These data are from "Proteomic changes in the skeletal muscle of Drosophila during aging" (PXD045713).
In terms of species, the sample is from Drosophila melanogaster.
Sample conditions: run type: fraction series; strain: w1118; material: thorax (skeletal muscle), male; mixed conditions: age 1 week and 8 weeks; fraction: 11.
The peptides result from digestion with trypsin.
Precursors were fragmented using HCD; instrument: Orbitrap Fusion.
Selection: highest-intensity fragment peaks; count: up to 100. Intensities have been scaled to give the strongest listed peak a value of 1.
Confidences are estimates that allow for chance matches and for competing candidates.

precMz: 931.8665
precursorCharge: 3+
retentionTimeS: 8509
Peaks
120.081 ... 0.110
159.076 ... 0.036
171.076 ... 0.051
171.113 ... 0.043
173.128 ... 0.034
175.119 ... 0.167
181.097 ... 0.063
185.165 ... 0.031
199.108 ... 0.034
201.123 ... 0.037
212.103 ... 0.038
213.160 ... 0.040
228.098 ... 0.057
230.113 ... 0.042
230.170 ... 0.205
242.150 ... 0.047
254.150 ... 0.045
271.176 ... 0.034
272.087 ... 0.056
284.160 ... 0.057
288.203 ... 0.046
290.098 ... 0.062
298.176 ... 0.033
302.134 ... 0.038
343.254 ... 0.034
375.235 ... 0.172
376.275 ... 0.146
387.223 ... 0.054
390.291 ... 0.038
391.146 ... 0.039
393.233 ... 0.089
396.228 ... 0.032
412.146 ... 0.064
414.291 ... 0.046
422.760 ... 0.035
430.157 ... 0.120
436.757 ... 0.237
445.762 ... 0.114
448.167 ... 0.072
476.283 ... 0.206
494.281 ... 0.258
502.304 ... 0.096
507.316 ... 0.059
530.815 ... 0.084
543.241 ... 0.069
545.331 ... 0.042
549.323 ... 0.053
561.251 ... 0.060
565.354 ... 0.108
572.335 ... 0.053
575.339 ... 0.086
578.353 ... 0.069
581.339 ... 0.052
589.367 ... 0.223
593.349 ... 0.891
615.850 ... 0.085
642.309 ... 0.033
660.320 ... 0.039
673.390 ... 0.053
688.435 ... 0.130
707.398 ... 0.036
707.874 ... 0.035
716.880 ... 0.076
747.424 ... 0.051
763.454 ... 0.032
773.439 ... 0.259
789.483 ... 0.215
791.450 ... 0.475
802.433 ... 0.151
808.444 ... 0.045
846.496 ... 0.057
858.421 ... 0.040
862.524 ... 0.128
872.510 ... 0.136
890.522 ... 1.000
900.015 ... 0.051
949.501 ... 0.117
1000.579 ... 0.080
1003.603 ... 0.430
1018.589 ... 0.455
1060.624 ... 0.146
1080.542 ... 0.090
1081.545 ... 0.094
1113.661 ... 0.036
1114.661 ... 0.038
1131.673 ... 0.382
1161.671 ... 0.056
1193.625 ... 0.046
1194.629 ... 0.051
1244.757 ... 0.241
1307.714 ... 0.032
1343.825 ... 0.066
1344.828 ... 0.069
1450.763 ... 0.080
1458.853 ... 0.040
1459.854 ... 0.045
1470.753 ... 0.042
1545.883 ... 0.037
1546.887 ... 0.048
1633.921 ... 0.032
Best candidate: [TMT6plex]-YTVPTVLGTSSDVLLQTTVLTSLR
ID confidence: good
Runners-up: [TMT6plex]-YTVPTVLGTSSDVLLTQTVLTSLR, speculative
Modified residues: a TMT 6/10/11-plex tag on the N-terminus | Molecular formula: C122[13C]4H214N29[15N]O40 | Calculated mass: 2792.5738 Da | Mass error: +1.4 ppm | Matched intensity: 72% | Cleavages seen: 21 of 23 | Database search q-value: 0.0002 | Protein: Crossveinless d (cv-d, Q9VF24) | Location: 786-809 | Measured neutral mass: 2792.578 Da | Order not fixed by the main ion series: P4-T5, Q16-T17
Matched peaks for the first candidate:
- y1, 175.119
- y2, 288.203
- y3, 375.235
- y4, 476.283
- y5, 589.367
- y6, 688.435
- y7, 789.483
- y9, 1018.589
- y10, 1131.673
- y11, 1244.757
- y12, 1343.825
- y13, 1458.853
- y14, 1545.883
- y14^2+, 773.439
- b1, 393.233
- b2, 494.281
- b3, 593.349
- b5, 791.450
- b6, 890.522
- b7, 1003.603
- b8, 1060.624
- b9, 1161.671
- b12, 1450.763
- y2-17, 271.176
- y5-17, 572.335
- y9-18, 1000.579
- y10-18, 1113.661
- y15-17^2+, 808.444
- b3-18, 575.339
- b6-18, 872.510
- a3, 565.354
- a5, 763.454
- a6, 862.524
- int. GT, 159.076
- int. LG, 171.113
- int. TV-28, 173.128
- int. PT-18, 181.097
- int. VL-28, 185.165
- int. PT, 199.108
- int. TV, 201.123
- int. QT-18, 212.103
- int. VL, 213.160
- int. QT, 230.113
- int. LQ, 242.150
- int. SSD-18, 272.087
- int. SSD, 290.098
- int. TVP, 298.176
- int. SDV, 302.134
- int. TSSD, 391.146
- whole tag, 230.170
- y10-18 iso1, 1114.661
- y12 iso1, 1344.828
- y13 iso1, 1459.854
- y14 iso1, 1546.887
Likely also present: [TMT6plex]-LAMQEFM[Oxidation]ILPTGATSFTEAMK[TMT6plex], charge 3, m/z 931.15; its peaks: y1 376.275, b2 414.291, y2 507.316, b3 545.331, y3 578.353, b4 673.390, y4 707.398, b5 802.433, b6 949.501